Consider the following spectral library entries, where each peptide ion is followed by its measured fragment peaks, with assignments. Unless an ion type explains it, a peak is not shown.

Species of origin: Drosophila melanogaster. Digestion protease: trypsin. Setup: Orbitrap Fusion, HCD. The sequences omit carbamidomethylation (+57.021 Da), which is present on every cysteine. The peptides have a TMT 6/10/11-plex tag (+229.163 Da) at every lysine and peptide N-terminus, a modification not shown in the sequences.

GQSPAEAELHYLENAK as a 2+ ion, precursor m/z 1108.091
110.071 : 63 "immonium H"
230.169 : 100 "tag ion"
376.275 : 33 "y1"
415.250 : 19 "b2"
447.314 : 38 "y2"
502.282 : 38 "b3"
561.356 : 24 "y3"
690.398 : 34 "y4"
771.421 : 24 "a6"
799.418 : 29 "b6"
999.500 : 37 "b8"
1085.582 : 21 "y7-18"
1103.604 : 26 "y7"
1112.582 : 37 "b9"
1113.581 : 41 "b9 13C"
1249.639 : 36 "b10"
Estimated confidence: high

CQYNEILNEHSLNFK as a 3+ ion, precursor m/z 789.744
110.071 : 71 "immonium H"
136.075 : 17 "immonium Y"
230.170 : 100 "tag ion"
362.205 : 7 "a1"
376.275 : 42 "y1"
390.201 : 7 "b1"
518.259 : 19 "b2"
523.344 : 20 "y2"
637.386 : 25 "y3"
681.322 : 12 "b3"
750.471 : 22 "y4"
795.366 : 23 "b4"
837.502 : 38 "y5"
896.414 : 13 "a5"
924.407 : 68 "b5"
974.563 : 7 "y6"
1009.497 : 7 "a6"
1037.490 : 30 "b6"
1150.571 : 12 "b7"
1151.573 : 12 "b7 13C"
1264.612 : 10 "b8"
1265.614 : 12 "b8 13C"
1393.656 : 9 "b9"
Estimated confidence: high

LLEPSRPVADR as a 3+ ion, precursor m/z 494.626
112.087 : 25 "immonium R-17"
157.097 : 5 "int PS-28"
158.092 : 14 "y1-17"
169.133 : 16 "int PV-28"
175.119 : 100 "y1"
185.092 : 5 "int PS"
197.128 : 10 "int PV"
215.139 : 6 "int LE-28"
230.170 : 45 "tag ion"
243.133 : 4 "int LE"
268.165 : 6 "int PVA"
273.119 : 6 "y2-17"
279.156 : 5 "y5^2"
315.259 : 17 "a1"
341.193 : 7 "int PSR"
343.254 : 46 "b1"
344.156 : 6 "y3-17"
361.183 : 14 "y3"
383.192 : 7 "int PVAD"
428.343 : 5 "a2"
440.243 : 6 "y8-18^2"
440.735 : 10 "y8-17^2"
449.248 : 55 "y8^2"
456.338 : 47 "b2"
460.251 : 12 "y4"
463.287 : 10 "b6^2"
539.293 : 5 "y5-18"
540.277 : 7 "y5-17"
557.304 : 73 "y5"
557.384 : 17 "a3"
570.311 : 10 "y10^2"
585.381 : 64 "b3"
654.380 : 14 "b10^2"
769.466 : 4 "b5"
783.410 : 16 "y7-17"
880.463 : 28 "y8-17"
908.540 : 6 "b6-17"
1009.506 : 7 "y9-17"
1122.589 : 6 "y10-17"
Estimated confidence: high

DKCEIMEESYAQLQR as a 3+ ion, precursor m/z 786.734
136.076 : 30 "immonium Y"
175.119 : 42 "y1"
230.170 : 47 "tag ion"
242.150 : 7 "int QL"
286.151 : 8 "y2-17"
345.197 : 17 "b1"
399.235 : 8 "y3-17"
416.260 : 8 "y3"
496.267 : 100 "b4^2"
552.810 : 44 "b5^2"
615.356 : 13 "y5"
618.329 : 28 "b6^2"
682.851 : 18 "b7^2"
747.371 : 42 "b8^2"
778.419 : 20 "y6"
781.883 : 28 "b9-18^2"
790.888 : 25 "b9^2"
863.415 : 8 "b10-18^2"
865.451 : 30 "y7"
994.491 : 25 "y8"
1007.500 : 17 "y14^2"
1104.615 : 10 "b5"
1105.529 : 8 "y9-18"
1123.536 : 21 "y9"
1254.579 : 29 "y10"
1367.653 : 14 "y11"
1656.734 : 13 "y13"
Estimated confidence: high